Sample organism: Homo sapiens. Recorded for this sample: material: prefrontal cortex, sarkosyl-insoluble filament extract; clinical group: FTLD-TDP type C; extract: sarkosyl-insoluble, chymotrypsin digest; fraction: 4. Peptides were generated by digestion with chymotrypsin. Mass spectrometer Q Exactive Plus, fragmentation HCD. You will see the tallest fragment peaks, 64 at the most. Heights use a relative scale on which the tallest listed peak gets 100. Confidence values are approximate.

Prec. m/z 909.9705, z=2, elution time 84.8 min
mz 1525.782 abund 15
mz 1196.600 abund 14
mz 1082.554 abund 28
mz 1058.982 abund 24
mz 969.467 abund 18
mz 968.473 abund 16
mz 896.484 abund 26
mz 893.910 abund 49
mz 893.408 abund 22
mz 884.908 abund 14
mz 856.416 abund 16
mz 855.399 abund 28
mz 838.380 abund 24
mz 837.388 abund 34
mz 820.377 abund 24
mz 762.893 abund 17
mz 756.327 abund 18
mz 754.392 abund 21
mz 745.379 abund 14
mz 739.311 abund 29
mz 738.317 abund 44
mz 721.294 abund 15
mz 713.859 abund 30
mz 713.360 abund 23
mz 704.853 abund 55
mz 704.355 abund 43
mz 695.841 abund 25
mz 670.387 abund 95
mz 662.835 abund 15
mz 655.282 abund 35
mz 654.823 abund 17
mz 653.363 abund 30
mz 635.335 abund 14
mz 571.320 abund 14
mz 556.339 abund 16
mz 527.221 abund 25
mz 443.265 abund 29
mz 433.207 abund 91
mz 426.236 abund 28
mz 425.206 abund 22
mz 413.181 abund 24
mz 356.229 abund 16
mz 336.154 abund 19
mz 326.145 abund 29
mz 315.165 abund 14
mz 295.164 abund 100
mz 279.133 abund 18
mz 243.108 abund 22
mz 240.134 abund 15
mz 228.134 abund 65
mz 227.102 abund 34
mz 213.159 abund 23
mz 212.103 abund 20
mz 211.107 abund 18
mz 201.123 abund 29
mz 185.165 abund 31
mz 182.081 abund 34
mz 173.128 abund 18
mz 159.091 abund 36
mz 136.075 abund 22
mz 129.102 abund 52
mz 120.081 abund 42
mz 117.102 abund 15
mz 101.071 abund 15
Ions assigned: 182.08 -> y1 +Y, 295.16 -> y2 +I, 228.13 -> b2 +VQ, 356.23 -> b3 +K, 443.27 -> b4 +S, 556.34 -> b5 +L, 670.39 -> b6 +N, 896.48 -> b8 +PE, 1082.55 -> b9 +W, 1196.60 -> b10 +N, 662.84 -> b11++ +Q, 713.36 -> b12++ +T, 762.89 -> b13++ +V, 211.11 -> b2-NH3, 426.24 -> b4-NH3, 653.36 -> b6-NH3, 704.36 -> b12-H2O++, 315.17 -> int SLN, 413.18 -> int PEW, 527.22 -> int NPEW, 655.28 -> int PEWNQ, 756.33 -> int PEWNQT, 101.07 -> Imm-Q, 136.08 -> Imm-Y, 159.09 -> Imm-W, 704.85 -> b12-H2O++ 13C, 713.86 -> b12++ 13C
Ranked matches:
1) VQKSLNPEWNQTVIY, high
Modifications: none
Calculated mass: 1817.9312 Da
Error: -2.6 ppm
Bonds covered: 12 of 14
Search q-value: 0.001
Cleavage: one end was not made by the enzyme
Residues whose order the peaks leave open: V1-Q2, P7-E8